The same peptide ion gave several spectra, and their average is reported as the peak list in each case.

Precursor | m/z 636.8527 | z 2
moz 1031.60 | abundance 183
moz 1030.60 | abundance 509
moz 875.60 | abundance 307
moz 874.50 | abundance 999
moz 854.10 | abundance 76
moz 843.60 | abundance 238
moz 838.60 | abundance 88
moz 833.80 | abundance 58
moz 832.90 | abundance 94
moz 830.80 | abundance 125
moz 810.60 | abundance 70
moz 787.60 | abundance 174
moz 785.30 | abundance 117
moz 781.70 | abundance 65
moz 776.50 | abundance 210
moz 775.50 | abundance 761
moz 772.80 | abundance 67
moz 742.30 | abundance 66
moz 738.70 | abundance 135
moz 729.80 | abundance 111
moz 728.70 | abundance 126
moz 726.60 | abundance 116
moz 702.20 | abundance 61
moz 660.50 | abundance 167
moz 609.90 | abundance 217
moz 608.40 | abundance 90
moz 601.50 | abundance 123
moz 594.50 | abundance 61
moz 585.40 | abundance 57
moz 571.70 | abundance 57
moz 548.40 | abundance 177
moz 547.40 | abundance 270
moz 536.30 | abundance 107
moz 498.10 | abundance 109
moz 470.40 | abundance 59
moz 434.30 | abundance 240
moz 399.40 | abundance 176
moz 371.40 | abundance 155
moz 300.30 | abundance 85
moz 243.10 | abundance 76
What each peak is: 434.30: y3 +QMR, 547.40: y4 +I, 660.50: y5 +L, 775.50: y6 +D, 874.50: y7 +V, 1030.60: y9 +GV, 243.10: b2 +LE, 300.30: b3 +G, 399.40: b4 +V, 726.60: b7 +VDL, 371.40: a4, 470.40: a5, 585.40: a6, 776.50: y6 isotope, 875.60: y7 isotope, 1031.60: y9 isotope
Putative peptide: LEGVVDLIQMR, 99%
Modifications: none
Chemical formula: C55H97N15O17S
Backbone bonds with an ion: 7 of 10
From protein: Elongation factor G, mitochondrial (mef1, Q9USZ1)
Order taken from the database: L1-E2, Q9-R11

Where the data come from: The analysed material came from Schizosaccharomyces pombe. The fragmentation method was CID. Expect fragment mass errors of up to 0.5 m/z.